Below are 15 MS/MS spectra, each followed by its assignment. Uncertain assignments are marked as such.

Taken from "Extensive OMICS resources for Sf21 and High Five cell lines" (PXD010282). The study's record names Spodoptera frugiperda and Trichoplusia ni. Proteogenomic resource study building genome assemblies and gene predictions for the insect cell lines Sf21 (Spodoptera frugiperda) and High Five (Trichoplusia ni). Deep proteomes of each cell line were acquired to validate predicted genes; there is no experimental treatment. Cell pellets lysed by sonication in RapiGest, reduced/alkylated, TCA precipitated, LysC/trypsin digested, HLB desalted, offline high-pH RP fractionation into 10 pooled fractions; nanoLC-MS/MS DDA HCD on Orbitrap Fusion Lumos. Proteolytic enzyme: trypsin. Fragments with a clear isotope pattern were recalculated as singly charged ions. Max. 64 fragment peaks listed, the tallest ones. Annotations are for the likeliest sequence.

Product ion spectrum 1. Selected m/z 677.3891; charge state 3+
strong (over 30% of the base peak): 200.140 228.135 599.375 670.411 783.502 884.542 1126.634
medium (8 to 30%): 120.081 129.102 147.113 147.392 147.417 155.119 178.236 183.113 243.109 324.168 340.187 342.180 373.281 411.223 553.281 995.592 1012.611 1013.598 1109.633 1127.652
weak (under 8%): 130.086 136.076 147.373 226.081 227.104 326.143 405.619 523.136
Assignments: none made
Proposed peptide: unassigned

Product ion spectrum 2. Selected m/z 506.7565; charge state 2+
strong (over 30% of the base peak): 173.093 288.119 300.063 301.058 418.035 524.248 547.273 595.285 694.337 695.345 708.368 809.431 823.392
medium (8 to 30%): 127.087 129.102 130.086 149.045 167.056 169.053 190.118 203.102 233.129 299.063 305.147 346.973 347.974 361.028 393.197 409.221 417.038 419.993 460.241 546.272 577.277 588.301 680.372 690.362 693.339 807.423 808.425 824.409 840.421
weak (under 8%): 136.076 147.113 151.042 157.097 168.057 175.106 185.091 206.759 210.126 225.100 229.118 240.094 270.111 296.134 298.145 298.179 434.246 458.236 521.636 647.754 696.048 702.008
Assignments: none made
Proposed peptide: not identified

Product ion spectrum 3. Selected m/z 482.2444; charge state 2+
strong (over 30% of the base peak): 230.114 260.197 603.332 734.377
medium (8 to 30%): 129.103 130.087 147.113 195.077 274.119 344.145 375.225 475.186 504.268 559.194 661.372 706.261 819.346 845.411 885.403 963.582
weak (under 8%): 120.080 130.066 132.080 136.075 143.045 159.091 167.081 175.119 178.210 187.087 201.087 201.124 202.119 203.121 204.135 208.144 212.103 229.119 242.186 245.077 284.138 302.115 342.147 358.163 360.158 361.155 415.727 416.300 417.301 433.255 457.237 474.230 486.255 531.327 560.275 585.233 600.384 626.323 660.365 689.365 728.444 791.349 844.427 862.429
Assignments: y1-H2O (129.10), y1-NH3 (130.09), y1 (147.11), int VE-CO (201.12), a2 (202.12), b2-H2O (212.10), int VE (229.12), b2 (230.11), y2-H2O (242.19), int ED (245.08), y2 (260.20), int MVE-H2O (342.15), int VED (344.15), int EDL (358.16), int MVE (360.16), b3 (361.16), y3 (375.23), int MVED (475.19), y4-H2O (486.26), y4 (504.27), y5 (603.33), y6 (734.38), y7-H2O (844.43), y7-NH3 (845.41), y7 (862.43)
Proposed peptide: TQMVEDLK
How sure: very strong
PTMs: none | Precursor error: -0.0 ppm | Matched intensity: 64% | Cleavages seen: 7 of 7 | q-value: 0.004

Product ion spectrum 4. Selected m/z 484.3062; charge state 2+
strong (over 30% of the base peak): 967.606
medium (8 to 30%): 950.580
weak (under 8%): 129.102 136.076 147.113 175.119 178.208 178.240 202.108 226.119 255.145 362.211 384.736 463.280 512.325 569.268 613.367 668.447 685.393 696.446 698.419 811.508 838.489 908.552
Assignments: y1 (175.12), y2-NH3 (255.15), b4 (512.33), a6 (668.45), b6 (696.45), y6 (698.42), y7 (811.51), precursor (967.61)
Proposed peptide: RLLELAPR
How sure: strong
PTMs: none | Precursor error: +0.4 ppm | Matched intensity: 71% | Cleavages seen: 5 of 7 | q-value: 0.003

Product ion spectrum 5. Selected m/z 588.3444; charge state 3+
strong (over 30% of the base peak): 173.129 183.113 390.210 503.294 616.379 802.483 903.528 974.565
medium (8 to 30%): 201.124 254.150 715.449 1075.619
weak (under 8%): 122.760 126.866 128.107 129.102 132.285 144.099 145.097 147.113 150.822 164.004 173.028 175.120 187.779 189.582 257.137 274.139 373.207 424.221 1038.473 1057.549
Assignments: none made
Proposed peptide: no reliable match

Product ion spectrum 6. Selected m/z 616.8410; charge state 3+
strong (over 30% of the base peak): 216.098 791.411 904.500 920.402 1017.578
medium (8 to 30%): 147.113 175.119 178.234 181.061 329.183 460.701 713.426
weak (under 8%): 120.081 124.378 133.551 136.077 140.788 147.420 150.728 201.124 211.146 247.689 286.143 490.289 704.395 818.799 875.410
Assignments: none made
Proposed peptide: unknown

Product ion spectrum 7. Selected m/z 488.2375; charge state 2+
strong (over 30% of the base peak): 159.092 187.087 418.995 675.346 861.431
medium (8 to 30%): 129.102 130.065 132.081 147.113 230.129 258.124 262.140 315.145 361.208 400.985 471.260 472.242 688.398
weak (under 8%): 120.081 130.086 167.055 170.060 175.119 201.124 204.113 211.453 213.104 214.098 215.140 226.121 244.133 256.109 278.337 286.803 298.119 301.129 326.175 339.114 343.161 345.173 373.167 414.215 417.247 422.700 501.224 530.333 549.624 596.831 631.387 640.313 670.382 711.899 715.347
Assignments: none made
Proposed peptide: unassigned

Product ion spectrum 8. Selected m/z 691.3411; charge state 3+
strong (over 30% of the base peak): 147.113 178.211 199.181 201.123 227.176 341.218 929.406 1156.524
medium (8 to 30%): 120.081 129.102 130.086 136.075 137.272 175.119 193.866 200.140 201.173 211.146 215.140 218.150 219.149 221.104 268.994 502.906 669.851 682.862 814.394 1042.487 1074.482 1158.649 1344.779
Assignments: none made
Proposed peptide: no peptide assigned

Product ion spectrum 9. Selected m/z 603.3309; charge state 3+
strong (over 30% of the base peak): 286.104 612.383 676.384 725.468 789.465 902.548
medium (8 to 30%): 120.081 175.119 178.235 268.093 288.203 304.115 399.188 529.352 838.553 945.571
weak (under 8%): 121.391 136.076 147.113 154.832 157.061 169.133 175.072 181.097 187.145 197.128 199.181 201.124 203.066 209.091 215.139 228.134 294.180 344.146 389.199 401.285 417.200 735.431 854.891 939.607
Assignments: none made
Proposed peptide: unknown

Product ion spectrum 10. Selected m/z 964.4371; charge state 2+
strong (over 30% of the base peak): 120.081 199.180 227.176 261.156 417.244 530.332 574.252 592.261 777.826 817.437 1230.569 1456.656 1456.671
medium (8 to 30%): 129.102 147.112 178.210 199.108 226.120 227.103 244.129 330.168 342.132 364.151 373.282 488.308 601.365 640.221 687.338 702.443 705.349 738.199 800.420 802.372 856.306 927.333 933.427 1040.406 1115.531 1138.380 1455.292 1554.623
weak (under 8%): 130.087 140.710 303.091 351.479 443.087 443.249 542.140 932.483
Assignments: none made
Proposed peptide: none found

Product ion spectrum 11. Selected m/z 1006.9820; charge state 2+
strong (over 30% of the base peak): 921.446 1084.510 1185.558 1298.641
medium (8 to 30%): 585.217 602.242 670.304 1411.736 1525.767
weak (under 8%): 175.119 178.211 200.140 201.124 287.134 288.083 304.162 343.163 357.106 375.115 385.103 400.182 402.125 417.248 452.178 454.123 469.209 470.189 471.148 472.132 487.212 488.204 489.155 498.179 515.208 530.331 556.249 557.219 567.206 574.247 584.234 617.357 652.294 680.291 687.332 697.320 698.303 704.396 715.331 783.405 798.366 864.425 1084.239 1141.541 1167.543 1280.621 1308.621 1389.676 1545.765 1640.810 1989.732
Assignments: none made
Proposed peptide: no reliable match

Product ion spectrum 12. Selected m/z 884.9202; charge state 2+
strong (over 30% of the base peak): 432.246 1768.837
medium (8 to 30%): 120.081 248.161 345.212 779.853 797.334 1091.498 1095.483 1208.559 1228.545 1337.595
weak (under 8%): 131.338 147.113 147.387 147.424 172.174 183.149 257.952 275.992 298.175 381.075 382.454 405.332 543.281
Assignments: none made
Proposed peptide: no peptide assigned

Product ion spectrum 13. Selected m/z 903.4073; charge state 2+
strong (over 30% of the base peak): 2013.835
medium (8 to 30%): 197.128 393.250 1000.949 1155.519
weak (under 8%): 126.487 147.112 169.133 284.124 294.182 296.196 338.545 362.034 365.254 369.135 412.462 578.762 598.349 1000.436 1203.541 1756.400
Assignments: none made
Proposed peptide: unknown

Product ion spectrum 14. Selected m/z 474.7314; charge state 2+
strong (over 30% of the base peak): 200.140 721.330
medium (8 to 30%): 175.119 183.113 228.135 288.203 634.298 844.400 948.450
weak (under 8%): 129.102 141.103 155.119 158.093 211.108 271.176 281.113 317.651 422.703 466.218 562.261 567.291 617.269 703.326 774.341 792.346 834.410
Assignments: y1-NH3 (158.09), y1 (175.12), a2 (200.14), b2-NH3 (211.11), b2 (228.14), y2-NH3 (271.18), y2 (288.20), y5++ (317.65), precursor-NH3++ (466.22), y5-NH3 (617.27), y5 (634.30), y6-H2O (703.33), y6 (721.33), b7 (774.34), y7 (834.41), precursor (948.45)
Proposed peptide: NLSC[Carbamidomethyl]GELR
How sure: strong
PTMs: carbamidomethylation on C4 | Precursor error: -1.3 ppm | Matched intensity: 82% | Cleavages seen: 5 of 7 | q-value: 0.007

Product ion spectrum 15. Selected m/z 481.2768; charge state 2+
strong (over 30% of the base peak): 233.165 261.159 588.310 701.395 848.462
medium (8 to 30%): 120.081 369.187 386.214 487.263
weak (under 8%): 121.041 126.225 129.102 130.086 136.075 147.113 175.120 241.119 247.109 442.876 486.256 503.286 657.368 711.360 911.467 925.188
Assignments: F immonium (120.08), y1 (175.12), a2 (233.17), b2 (261.16), y3-NH3 (369.19), y3 (386.21), y4 (487.26), y5 (588.31), y6 (701.40), y7 (848.46)
Proposed peptide: IFITTPNR
How sure: strong
PTMs: none | Precursor error: -0.2 ppm | Matched intensity: 90% | Cleavages seen: 6 of 7 | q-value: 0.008